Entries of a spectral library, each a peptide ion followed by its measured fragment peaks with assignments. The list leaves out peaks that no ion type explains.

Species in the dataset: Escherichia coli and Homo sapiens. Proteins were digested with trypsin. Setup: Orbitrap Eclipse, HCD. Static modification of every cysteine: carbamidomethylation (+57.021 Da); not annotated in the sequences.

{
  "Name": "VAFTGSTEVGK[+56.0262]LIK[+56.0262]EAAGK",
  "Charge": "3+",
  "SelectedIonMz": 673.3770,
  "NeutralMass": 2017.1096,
  "mzs": [120.0805,129.1020,130.0860,143.1176,147.1124,171.1125,186.1235,200.1024,201.1230,204.1339,221.1286,229.1175,242.1497,249.1229,258.1440,275.1713,298.2126,300.1718,314.1712,318.1810,341.2180,346.2083,355.2342,385.2088,386.7318,411.2964,427.2553,443.2723,475.2509,613.3781,659.3723,772.4556,775.3610,793.3729,874.4286,885.5397,892.4447,1069.6584,1115.5780,1126.6825,1133.5908,1225.7512],
  "intensities": [732,255,70,321,177,296,93,69,131,286,87,85,255,137,80,328,143,69,103,124,85,279,96,162,134,106,74,78,376,82,914,999,165,151,93,870,148,151,72,654,296,129],
  "ann": ["immonium F","y1-H2O","y1-NH3","a2","y1","b2","y2-H2O","int AAG","int EV-CO","y2","int FT-CO","int EV","int GK[+56.0262]","int FT","y3-NH3","y3","int K[+56.0262]L","b3-H2O","int K[+56.0262]E","b3","int VGK[+56.0262]","y4","int GK[+56.0262]L","int K[+56.0262]EA","y7^2","int K[+56.0262]LI","int IK[+56.0262]E","y8^2","y5","y11^2","y6","y7","b8-H2O","b8","b9-H2O","y8","b9","y9","b11-H2O","y10","b11","y11"]
}
Match probability: 0.90

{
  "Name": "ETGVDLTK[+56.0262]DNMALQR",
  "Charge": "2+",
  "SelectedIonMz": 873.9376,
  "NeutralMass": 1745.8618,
  "mzs": [129.1021,157.0970,157.1335,175.1188,185.1283,201.1233,203.1026,213.0868,229.1183,231.0975,258.1448,270.1085,272.1242,286.1512,286.1764,288.1191,303.1776,312.1552,330.1662,359.1927,369.1770,373.1720,385.2083,387.1874,401.2033,414.1991,416.2617,484.2042,487.2991,502.2142,566.7928,587.3046,597.2879,615.2990,618.3395,671.8438,698.3359,715.3574,716.3490,732.3820,830.3876,847.4083,1014.5042,1031.5292,1114.5645,1115.5540,1132.5762,1227.6537,1228.6405,1245.6603,1342.6761,1360.6869,1459.7567,1516.7765],
  "intensities": [178,35,56,177,83,67,65,95,40,91,24,108,162,32,28,155,167,26,43,100,180,73,157,66,23,23,190,225,234,42,36,35,63,31,101,24,76,33,24,386,30,580,39,674,46,44,999,35,24,375,56,790,29,72],
  "ann": ["int GV-CO","int GV","int AL-CO","y1","int AL","int DL-CO","a2","b2-H2O","int DL","b2","int TGV","b3-H2O","int GVD","y2-NH3","int TK[+56.0262]","b3","y2","int DLT-H2O","int DLT","a4","b4-H2O","int TGVD","int GVDL","b4","int TK[+56.0262]D","int K[+56.0262]DN","y3","b5-H2O","y4","b5","y9^2","a6","b6-H2O","b6","y5","y11-H2O^2","b7-H2O","y6-NH3","b7","y6","y7-NH3","y7","y8-NH3","y8","y9-H2O","y9-NH3","y9","y10-H2O","y10-NH3","y10","y11-H2O","y11","y12","y13"]
}
Match probability: 0.90

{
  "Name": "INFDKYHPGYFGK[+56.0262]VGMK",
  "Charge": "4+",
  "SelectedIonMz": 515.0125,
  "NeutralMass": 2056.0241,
  "mzs": [110.0712,120.0807,129.1021,130.0862,136.0756,147.1127,200.1393,211.1077,217.6251,228.1342,278.1533,318.1448,335.1746,434.2431,490.2292,536.7649,570.2995,601.3343,618.2963,618.3636,675.3856,720.3436,812.4001,822.4541,890.4514,918.4449],
  "intensities": [96,635,396,225,191,503,60,86,75,318,190,126,999,855,55,120,72,110,194,154,298,92,63,62,129,290],
  "ann": ["immonium H","immonium F","y1-H2O","y1-NH3","immonium Y","y1","a2","b2-NH3","y4^2","b2","y2","y3-NH3","y3","y4","b4","b9^2","y10^2","y5-NH3","b10^2","y5","y6","b12^2","b13^2","y7","b15^2","b7"]
}
Match probability: 0.90